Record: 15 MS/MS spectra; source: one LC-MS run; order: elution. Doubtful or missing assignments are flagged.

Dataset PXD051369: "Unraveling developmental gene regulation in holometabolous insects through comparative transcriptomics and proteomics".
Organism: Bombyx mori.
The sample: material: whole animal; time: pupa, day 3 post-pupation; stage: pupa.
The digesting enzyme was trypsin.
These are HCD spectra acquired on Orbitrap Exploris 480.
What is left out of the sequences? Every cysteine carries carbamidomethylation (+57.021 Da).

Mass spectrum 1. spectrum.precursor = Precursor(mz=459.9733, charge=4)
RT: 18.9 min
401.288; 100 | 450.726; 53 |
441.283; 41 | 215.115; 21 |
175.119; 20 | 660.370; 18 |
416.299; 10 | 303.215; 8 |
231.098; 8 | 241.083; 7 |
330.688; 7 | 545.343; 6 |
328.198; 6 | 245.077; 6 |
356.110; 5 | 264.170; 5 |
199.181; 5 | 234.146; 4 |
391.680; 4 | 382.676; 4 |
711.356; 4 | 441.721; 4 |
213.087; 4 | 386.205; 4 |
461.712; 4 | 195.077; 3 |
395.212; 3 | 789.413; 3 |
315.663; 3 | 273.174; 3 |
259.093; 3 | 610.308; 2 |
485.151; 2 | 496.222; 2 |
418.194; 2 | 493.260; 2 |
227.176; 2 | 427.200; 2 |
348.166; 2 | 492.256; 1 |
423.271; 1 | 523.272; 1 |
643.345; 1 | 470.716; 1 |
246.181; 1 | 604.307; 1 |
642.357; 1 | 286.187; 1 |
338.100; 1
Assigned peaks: none made
Sequence: no confident match

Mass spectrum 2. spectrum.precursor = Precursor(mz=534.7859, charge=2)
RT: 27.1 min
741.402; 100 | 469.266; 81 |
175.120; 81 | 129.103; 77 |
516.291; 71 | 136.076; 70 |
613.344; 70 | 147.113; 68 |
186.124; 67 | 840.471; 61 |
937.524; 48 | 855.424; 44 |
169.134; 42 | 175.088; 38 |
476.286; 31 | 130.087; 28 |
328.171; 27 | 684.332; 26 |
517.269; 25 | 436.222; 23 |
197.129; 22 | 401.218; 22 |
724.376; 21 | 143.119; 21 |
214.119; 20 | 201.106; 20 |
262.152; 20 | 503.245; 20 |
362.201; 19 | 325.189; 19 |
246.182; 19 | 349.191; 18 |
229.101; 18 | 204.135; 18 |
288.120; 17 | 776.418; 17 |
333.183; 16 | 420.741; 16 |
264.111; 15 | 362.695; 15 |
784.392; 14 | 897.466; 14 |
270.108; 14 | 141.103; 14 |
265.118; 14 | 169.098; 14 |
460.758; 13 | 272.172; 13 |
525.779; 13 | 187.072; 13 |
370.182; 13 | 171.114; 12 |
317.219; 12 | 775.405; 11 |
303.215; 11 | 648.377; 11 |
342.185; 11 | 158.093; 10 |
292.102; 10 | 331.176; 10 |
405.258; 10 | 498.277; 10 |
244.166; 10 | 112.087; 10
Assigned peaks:
- y(1) +R, 175.120
- y(4) +TTV, 476.286
- y(5) +H, 613.344
- y(6) +Q, 741.402
- y(7) +V, 840.471
- y(7)^2, 420.741
- y(8) +P, 937.524
- y(8)^2, 469.266
- b(2) +MP, 229.101
- b(3) +V, 328.171
- y(1)-17, 158.093
- y(6)-17, 724.376
- y(6)-18^2, 362.201
- y(6)-17^2, 362.695
- a(2), 201.106
- p-18^2, 525.779
- internal PVQ, 325.189
- Imm-R-17, 112.087
Sequence: MPVQHTTVR
Confidence: almost certain, 99%

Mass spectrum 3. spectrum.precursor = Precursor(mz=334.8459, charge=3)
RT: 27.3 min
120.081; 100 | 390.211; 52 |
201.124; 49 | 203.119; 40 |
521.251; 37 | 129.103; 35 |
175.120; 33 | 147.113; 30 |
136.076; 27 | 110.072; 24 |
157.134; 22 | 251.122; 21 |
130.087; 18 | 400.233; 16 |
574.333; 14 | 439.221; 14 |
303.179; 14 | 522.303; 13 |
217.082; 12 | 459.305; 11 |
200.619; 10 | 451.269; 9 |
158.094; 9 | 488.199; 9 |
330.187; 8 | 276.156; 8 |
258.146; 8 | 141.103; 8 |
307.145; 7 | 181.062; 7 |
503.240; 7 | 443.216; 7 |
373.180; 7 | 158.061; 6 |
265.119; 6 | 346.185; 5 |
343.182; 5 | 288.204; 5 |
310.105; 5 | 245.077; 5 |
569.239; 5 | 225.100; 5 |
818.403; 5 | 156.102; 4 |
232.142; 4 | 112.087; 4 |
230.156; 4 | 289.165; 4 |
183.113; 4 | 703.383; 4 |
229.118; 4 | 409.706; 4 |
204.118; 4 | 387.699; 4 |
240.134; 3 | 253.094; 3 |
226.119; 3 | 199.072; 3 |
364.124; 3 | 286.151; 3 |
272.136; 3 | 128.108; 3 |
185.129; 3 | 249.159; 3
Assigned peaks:
- y(1) +K, 147.113
- y(4) +VRG, 459.305
- y(4)^2, 230.156
- y(5) +D, 574.333
- y(6) +E, 703.383
- y(7) +D, 818.403
- y(7)^2, 409.706
- b(2) +AL, 185.129
- y(1)-18, 129.103
- y(1)-17, 130.087
- a(2), 157.134
- Imm-R-17, 112.087
Sequence: ALDEDVRGK
Confidence: highly likely, 90%

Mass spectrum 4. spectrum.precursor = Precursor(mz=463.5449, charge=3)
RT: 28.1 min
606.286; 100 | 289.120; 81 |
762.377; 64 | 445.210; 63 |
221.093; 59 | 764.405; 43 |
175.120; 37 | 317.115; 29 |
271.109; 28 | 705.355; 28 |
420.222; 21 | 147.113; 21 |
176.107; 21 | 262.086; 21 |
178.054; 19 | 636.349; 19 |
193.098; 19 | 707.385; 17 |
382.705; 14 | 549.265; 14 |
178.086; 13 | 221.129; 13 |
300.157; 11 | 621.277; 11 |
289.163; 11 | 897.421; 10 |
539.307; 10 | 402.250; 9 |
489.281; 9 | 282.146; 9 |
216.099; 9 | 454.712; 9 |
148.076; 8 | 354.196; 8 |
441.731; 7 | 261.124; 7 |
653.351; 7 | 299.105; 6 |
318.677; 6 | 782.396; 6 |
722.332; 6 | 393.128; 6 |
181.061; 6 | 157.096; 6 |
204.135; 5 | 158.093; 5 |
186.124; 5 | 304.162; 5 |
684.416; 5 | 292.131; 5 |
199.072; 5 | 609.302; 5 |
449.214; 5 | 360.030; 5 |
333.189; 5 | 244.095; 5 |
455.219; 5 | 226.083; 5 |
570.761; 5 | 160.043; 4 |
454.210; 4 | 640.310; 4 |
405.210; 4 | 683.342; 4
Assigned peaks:
- y(1) +R, 175.120
- y(2) +N, 289.163
- y(3) +I, 402.250
- y(4) +H, 539.307
- y(5) +N, 653.351
- y(6) +E, 782.396
- y(7) +D, 897.421
- y(7)^2, 449.214
- y(9)^2 +NE, 570.761
- y(10)^2 +T, 621.277
- y(1)-17, 158.093
- a(2), 221.129
Sequence: FTNEDENHINR
Confidence: highly likely, 90%

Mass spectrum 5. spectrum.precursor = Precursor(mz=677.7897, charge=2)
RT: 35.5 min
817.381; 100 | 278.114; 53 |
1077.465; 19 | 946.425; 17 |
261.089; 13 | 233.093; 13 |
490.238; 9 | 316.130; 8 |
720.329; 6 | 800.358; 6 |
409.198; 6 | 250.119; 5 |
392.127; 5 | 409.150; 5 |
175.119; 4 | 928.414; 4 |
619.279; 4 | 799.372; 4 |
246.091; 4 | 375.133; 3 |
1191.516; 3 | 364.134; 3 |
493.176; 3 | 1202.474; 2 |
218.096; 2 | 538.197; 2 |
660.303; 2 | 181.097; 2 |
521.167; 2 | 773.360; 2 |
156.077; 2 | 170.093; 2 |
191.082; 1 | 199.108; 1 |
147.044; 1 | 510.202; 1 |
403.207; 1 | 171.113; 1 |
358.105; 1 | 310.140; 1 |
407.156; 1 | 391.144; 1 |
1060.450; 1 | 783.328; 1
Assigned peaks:
- y(1) +R, 175.119
- y(3) +NN, 403.207
- y(4) +S, 490.238
- y(5) +E, 619.279
- y(6) +T, 720.329
- y(7) +P, 817.381
- y(7)^2, 409.198
- y(8) +E, 946.425
- y(9) +M, 1077.465
- y(10) +N, 1191.516
- b(2) +YN, 278.114
- b(3) +M, 409.150
- b(4) +E, 538.197
- y(7)-18, 799.372
- y(7)-17, 800.358
- y(8)-18, 928.414
- b(2)-17, 261.089
- b(3)-18, 391.144
- b(3)-17, 392.127
- b(4)-17, 521.167
- a(2), 250.119
- a(4), 510.202
- internal PT-28, 171.113
- internal PT-18, 181.097
- internal PT, 199.108
- internal NM-28, 218.096
- internal NM, 246.091
- internal NME, 375.133
Sequence: YNMEPTESNNR
Confidence: almost certain, 99%

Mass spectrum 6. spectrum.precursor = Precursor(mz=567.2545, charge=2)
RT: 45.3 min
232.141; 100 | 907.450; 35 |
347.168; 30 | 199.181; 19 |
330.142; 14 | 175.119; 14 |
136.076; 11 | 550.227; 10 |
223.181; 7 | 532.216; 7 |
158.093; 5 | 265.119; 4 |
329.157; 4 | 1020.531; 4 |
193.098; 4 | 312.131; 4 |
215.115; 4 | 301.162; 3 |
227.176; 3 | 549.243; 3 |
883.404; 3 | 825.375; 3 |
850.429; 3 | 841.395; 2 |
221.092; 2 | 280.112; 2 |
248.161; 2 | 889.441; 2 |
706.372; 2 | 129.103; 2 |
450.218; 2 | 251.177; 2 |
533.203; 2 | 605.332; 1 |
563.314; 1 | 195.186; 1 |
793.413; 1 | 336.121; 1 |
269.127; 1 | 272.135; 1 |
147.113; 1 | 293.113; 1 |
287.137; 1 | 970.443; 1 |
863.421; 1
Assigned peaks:
- y(1) +K, 147.113
- y(2) +T, 248.161
- y(4) +SD, 450.218
- y(5) +I, 563.314
- y(7) +DY, 841.395
- y(8) +E, 970.443
- b(2) +YE, 293.113
- y(1)-18, 129.103
- a(2), 265.119
- Imm-Y, 136.076
Sequence: YEDYISDTK
Confidence: highly likely, 90%
Likely interfering peptide: IIGGSTTTIDR (2+), giving y(1) 175.119, b(2) 227.176, y(6) 706.372, y(7) 793.413, y(8) 850.429, y(9) 907.450, y(10) 1020.531

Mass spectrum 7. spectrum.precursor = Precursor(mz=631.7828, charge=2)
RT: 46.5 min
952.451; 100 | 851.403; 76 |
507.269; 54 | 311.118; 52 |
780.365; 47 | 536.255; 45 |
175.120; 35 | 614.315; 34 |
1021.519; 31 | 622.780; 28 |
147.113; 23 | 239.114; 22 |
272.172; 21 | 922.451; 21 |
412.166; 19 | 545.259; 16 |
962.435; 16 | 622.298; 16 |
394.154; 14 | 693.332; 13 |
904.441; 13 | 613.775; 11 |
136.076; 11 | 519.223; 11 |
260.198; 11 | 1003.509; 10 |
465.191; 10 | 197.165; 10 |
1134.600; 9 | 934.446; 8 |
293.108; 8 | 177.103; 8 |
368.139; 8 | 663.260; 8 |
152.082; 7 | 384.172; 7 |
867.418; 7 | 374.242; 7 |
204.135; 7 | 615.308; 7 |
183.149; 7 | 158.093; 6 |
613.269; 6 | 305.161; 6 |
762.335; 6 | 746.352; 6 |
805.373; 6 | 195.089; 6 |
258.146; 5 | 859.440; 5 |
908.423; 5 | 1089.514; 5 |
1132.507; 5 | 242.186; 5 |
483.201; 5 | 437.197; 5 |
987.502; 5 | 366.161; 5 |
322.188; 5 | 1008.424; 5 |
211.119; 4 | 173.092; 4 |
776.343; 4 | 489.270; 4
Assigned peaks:
- y(1) +R, 175.120
- y(2) +F, 322.188
- y(4) +GQ, 507.269
- y(5) +D, 622.298
- y(6) +A, 693.332
- y(7) +S, 780.365
- y(8) +A, 851.403
- y(9) +T, 952.451
- y(10) +H, 1089.514
- y(10)^2, 545.259
- b(2) +(ac)-MH, 311.118
- b(3) +T, 412.166
- b(4) +A, 483.201
- y(1)-17, 158.093
- y(2)-17, 305.161
- y(9)-18, 934.446
- y(10)-18^2, 536.255
- b(2)-18, 293.108
- b(3)-18, 394.154
- b(4)-18, 465.191
- a(3), 384.172
- p-18^2, 622.780
- internal TA, 173.092
- internal HT-28, 211.119
- internal HT, 239.114
Sequence: (ac)-MHTASADGQFR
Confidence: almost certain, 99%

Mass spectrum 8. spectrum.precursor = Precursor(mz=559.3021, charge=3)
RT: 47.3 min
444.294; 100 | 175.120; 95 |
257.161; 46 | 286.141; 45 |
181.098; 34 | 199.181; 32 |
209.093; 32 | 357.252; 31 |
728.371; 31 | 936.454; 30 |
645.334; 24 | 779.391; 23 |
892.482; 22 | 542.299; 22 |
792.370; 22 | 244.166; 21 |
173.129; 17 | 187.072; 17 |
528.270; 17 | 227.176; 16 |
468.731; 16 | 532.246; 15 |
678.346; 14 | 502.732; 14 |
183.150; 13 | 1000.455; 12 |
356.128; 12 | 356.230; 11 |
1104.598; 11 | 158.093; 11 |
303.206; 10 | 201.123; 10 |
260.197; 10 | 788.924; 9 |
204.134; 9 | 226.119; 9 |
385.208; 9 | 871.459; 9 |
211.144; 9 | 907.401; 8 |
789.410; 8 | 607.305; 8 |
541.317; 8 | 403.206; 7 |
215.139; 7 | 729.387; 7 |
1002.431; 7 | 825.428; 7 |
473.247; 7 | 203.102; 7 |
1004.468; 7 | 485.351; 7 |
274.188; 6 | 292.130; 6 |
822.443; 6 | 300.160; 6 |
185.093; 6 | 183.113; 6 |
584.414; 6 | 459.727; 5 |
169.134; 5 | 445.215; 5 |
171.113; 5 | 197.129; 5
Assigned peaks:
- y(2) +LK, 260.197
- y(3) +P, 357.252
- y(4) +K, 485.351
- y(5) +V, 584.414
- y(9), 1104.598
- y(13)^2, 788.924
- b(2) +VT, 201.123
- y(12)-18^2, 729.387
- b(2)-18, 183.113
- a(2), 173.129
Sequence: VTENKEDFEVKPLK
Confidence: highly likely, 90%

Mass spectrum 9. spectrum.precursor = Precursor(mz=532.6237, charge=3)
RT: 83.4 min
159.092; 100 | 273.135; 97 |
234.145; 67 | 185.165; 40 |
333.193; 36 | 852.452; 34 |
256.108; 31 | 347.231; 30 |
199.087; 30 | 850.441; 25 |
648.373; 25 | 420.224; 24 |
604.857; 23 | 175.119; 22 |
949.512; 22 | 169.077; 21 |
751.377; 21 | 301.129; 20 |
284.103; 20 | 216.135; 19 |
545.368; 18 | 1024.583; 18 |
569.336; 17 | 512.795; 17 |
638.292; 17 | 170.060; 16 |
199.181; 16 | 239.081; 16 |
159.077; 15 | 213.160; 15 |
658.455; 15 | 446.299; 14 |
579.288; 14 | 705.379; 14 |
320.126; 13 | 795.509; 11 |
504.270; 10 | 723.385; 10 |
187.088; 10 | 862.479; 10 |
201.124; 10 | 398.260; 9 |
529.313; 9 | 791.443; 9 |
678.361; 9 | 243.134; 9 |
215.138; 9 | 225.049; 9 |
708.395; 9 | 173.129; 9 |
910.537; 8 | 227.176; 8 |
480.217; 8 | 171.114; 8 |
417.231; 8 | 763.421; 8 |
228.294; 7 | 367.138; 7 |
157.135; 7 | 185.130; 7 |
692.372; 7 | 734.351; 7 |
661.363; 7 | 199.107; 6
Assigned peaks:
- y(2) +SK, 234.145
- y(3) +L, 347.231
- y(4) +V, 446.299
- y(5) +V, 545.368
- y(6) +I, 658.455
- y(7) +H, 795.509
- y(7)^2, 398.260
- y(8) +D, 910.537
- y(9) +N, 1024.583
- y(9)^2, 512.795
- y(10)^2 +L, 569.336
- y(11)^2 +A, 604.857
- y(12)^2 +S, 648.373
- b(2) +NW, 301.129
- y(2)-18, 216.135
- y(4)-17^2, 215.138
- b(2)-17, 284.103
- a(2), 273.135
- internal AL-28, 157.135
- internal SA, 159.077
- internal LS-28, 173.129
- internal AL, 185.130
- internal IV-28, 185.165
- internal LS, 201.124
- internal IV, 213.160
- internal NDH, 367.138
- Imm-W, 159.092
Sequence: NWSALNDHIVVLSK
Confidence: almost certain, 99%

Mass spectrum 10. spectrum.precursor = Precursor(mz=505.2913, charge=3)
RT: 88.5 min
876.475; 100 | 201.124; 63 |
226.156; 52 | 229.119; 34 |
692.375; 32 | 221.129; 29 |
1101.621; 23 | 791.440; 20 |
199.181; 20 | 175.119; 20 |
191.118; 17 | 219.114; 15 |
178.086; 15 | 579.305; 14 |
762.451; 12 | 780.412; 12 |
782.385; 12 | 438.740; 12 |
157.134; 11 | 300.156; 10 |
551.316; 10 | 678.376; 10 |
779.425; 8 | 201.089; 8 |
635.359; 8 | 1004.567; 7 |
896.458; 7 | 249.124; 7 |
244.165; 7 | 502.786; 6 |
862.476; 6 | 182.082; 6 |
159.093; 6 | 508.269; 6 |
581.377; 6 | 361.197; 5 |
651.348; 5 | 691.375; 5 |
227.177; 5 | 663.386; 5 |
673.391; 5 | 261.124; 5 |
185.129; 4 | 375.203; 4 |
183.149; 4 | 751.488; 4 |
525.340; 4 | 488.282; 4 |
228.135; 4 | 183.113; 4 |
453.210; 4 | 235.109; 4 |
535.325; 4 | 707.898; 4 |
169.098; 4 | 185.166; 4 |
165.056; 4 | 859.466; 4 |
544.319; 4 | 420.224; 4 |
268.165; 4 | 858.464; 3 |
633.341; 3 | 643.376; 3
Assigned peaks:
- y(1) +R, 175.119
- y(2) +W, 361.197
- y(3) +F, 508.269
- y(4) +A, 579.305
- y(5) +V, 678.376
- y(6) +T, 779.425
- y(7) +P, 876.475
- y(7)^2, 438.740
- y(8) +K, 1004.567
- y(8)^2, 502.786
- y(9) +P, 1101.621
- y(9)^2, 551.316
- y(11)^2 +AL, 643.376
- y(12)^2 +E, 707.898
- b(2) +VE, 229.119
- b(3) +A, 300.156
- y(7)-18, 858.464
- a(2), 201.124
- internal AL-28, 157.134
- internal AL, 185.129
- internal AF-28, 191.118
- internal EA, 201.089
- internal AF, 219.114
- internal PK, 226.156
- Imm-W, 159.093
- y(7)-18 iso1, 859.466
Sequence: VEALPKPTVAFWR
Confidence: almost certain, 99%

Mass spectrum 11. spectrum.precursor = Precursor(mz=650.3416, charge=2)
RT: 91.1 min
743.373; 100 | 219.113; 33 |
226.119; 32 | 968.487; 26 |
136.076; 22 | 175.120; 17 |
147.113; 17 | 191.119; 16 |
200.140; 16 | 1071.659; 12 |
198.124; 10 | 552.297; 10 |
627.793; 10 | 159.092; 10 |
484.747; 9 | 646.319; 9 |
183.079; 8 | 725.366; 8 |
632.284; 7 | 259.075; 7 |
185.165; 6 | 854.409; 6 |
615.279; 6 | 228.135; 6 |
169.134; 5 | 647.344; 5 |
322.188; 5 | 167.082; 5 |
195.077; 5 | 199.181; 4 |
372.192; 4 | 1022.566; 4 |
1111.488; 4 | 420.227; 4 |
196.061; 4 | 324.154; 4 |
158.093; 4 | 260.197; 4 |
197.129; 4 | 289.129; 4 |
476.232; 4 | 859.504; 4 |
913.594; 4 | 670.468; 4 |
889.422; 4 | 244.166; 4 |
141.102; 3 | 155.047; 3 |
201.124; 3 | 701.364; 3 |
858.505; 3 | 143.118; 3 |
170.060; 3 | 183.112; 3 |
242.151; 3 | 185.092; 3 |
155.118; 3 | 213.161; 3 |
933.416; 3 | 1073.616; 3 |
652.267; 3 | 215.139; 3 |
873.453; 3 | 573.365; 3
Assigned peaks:
- y(1) +K, 147.113
- y(3) +SW, 420.227
- y(5) +PE, 646.319
- y(6) +P, 743.373
- y(6)^2, 372.192
- y(8) +PQ, 968.487
- y(8)^2, 484.747
- b(2) +FA, 219.113
- y(6)-18, 725.366
- y(7)-17, 854.409
- y(8)-17^2, 476.232
- a(2), 191.119
- internal PQ-28, 198.124
- internal PQ, 226.119
- internal PPE, 324.154
- Imm-W, 159.092
Sequence: FAIPQPPESWK
Confidence: almost certain, 99%

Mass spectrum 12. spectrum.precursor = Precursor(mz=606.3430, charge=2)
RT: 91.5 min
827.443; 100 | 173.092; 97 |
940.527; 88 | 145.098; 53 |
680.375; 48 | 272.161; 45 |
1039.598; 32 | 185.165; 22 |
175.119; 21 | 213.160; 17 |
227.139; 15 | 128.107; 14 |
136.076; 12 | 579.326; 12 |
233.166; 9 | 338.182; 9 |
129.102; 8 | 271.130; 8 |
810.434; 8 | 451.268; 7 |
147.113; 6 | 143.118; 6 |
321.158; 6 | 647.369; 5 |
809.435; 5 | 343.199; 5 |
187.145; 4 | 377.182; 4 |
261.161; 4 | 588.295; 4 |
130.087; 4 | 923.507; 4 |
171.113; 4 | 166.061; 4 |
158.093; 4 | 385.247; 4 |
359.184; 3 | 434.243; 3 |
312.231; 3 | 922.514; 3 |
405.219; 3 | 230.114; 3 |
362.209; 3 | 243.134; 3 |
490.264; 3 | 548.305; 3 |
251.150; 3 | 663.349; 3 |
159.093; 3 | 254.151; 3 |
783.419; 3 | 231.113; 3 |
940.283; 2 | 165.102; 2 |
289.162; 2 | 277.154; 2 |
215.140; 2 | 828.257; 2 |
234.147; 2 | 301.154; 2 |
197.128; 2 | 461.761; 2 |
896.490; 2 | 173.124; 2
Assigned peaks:
- y(1) +R, 175.119
- y(2) +Y, 338.182
- y(3) +L, 451.268
- y(4) +Q, 579.326
- y(5) +T, 680.375
- y(6) +F, 827.443
- y(7) +L, 940.527
- y(8) +V, 1039.598
- b(2) +TA, 173.092
- b(3) +V, 272.161
- b(4) +L, 385.247
- y(1)-17, 158.093
- y(2)-17, 321.158
- y(3)-17, 434.243
- y(5)-17, 663.349
- y(6)-18, 809.435
- y(6)-18^2, 405.219
- y(7)-18, 922.514
- y(7)-17, 923.507
- y(7)-18^2, 461.761
- b(3)-18, 254.151
- a(2), 145.098
- internal AV-28, 143.118
- internal AV, 171.113
- internal VL-28, 185.165
- internal VL, 213.160
- internal TQ, 230.114
- internal LF-28, 233.166
- internal LF, 261.161
- internal LY, 277.154
- internal TQL, 343.199
- internal LFT, 362.209
- internal FTQ, 377.182
- internal LFTQ, 490.264
- Imm-Y, 136.076
Sequence: TAVLFTQLYR
Confidence: almost certain, 99%

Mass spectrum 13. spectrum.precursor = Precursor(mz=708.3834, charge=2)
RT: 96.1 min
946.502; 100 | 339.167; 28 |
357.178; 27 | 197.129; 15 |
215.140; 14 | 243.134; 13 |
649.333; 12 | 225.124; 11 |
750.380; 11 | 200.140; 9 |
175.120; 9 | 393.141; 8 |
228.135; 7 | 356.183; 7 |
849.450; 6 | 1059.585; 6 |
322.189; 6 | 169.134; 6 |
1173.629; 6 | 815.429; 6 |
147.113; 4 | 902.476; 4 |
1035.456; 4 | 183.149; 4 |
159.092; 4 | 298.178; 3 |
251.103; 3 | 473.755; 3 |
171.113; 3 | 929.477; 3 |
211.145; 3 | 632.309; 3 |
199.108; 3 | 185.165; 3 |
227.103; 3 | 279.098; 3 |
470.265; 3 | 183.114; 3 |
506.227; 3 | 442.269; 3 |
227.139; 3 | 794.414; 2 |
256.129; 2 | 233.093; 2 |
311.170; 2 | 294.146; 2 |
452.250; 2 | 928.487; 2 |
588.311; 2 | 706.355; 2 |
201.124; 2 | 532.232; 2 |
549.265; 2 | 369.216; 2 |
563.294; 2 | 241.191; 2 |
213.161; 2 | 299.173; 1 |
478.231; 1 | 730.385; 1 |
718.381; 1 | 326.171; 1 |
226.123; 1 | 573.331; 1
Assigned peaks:
- y(1) +R, 175.120
- y(2) +F, 322.189
- y(5) +PTE, 649.333
- y(6) +T, 750.380
- y(7) +V, 849.450
- y(8) +P, 946.502
- y(8)^2, 473.755
- y(9) +L, 1059.585
- y(10) +N, 1173.629
- b(2) +EL, 243.134
- b(3) +N, 357.178
- b(4) +L, 470.265
- y(5)-17, 632.309
- y(8)-18, 928.487
- y(8)-17, 929.477
- b(2)-18, 225.124
- b(3)-18, 339.167
- b(4)-18, 452.250
- a(2), 215.140
- a(4), 442.269
- internal PV-28, 169.134
- internal TP-28, 171.113
- internal VT-18, 183.114
- internal LP-28, 183.149
- internal PV, 197.129
- internal TP, 199.108
- internal LN-28, 200.140
- internal VT, 201.124
- internal LP, 211.145
- internal LN, 228.135
- internal PVT, 298.178
Sequence: ELNLPVTPTEFR
Confidence: almost certain, 99%

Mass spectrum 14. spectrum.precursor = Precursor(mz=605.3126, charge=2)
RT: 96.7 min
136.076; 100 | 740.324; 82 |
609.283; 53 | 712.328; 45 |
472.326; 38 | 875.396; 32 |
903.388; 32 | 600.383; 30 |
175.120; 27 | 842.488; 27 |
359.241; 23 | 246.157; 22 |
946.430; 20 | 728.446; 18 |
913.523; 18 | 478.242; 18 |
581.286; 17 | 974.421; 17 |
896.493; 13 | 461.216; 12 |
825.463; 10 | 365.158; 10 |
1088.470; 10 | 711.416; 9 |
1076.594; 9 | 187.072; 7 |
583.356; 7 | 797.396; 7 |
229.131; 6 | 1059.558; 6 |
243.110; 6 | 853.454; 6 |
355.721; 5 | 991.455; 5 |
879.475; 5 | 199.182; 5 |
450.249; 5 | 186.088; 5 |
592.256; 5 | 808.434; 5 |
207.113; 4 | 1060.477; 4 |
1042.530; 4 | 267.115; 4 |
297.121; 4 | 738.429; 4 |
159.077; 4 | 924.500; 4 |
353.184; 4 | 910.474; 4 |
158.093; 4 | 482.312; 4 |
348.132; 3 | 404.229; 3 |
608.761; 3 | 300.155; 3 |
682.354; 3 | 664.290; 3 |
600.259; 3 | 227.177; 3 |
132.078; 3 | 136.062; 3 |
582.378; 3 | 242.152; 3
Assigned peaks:
- y(6), 682.354
- y(7) +D, 797.396
- y(8) +L, 910.474
- b(2) +DA, 187.072
- b(3) +L, 300.155
- y(10)-18, 1076.594
- b(7)-18, 712.328
- a(2), 159.077
- internal AVA, 242.152
- Imm-Y, 136.076
Sequence: DALLDMAVAYK
Confidence: highly likely, 90%

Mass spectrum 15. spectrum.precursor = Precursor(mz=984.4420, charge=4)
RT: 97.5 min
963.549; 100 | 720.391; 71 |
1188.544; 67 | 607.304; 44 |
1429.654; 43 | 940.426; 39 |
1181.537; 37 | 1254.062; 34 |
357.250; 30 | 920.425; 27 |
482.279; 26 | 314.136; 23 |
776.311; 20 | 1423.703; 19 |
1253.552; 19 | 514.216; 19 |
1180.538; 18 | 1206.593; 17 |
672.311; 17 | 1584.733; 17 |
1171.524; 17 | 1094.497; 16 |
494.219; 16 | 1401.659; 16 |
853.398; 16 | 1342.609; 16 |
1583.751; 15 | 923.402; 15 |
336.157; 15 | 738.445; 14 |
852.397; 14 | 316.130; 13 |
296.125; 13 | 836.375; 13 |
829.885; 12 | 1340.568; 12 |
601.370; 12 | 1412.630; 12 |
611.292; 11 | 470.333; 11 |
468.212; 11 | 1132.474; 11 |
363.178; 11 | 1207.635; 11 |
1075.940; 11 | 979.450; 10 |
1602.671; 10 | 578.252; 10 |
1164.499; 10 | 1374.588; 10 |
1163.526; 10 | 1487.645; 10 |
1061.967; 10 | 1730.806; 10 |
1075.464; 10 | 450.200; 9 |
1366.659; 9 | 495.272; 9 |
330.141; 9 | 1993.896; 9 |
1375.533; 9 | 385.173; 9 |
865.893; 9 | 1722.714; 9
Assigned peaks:
- y(3) +IPK, 357.250
- y(4) +L, 470.333
- y(5) +M, 601.370
- y(6) +H, 738.445
- y(8) +PQ, 963.549
- y(8)^2, 482.279
- y(11) +CGW, 1366.659
- y(12) +G, 1423.703
- y(13) +C, 1583.751
- y(14) +F, 1730.806
- y(14)^2, 865.893
- y(15)^2 +D, 923.402
- y(21)^2, 1253.552
- b(3) +TFS, 336.157
- b(4) +N, 450.200
- b(5) +Q, 578.252
- b(8) +ADR, 920.425
- b(11) +PGN, 1188.544
- b(13) +PG, 1342.609
- b(14) +S, 1429.654
- b(11)-17, 1171.524
- b(14)-17, 1412.630
- a(14), 1401.659
- internal SPE-18, 296.125
- internal SPE, 314.136
- internal SNQ, 330.141
- internal PQH, 363.178
- internal PESA, 385.173
- internal PGSPE, 468.212
- internal PQHM, 494.219
- internal PESAE, 514.216
- internal PQHML, 607.304
- internal PQHMLI, 720.391
- y(21)^2 iso1, 1254.062
Sequence: TFSNQADRPGNPGSPESAEFDFCGCGWPQHMLIPK
Confidence: almost certain, 99%